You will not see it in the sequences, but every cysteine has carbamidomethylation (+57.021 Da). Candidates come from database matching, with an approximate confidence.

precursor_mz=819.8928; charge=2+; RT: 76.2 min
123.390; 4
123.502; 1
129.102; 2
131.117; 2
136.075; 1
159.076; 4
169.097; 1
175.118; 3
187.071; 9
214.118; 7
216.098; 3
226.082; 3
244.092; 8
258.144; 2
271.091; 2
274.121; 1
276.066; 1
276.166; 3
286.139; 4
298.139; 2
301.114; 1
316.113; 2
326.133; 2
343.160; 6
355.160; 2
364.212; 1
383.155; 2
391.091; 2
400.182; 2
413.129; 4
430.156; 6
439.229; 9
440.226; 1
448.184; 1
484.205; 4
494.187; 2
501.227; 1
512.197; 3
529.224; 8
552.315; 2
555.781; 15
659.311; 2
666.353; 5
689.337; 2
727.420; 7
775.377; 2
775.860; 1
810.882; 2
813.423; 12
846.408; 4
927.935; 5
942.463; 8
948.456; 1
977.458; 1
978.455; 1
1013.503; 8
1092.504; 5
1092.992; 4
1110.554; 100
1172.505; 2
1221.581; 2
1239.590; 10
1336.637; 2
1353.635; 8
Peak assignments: -
Proposed sequence: no peptide assigned

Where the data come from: The protein sample was treated with trypsin for digestion. Run on Q Exactive HF, fragmented with HCD.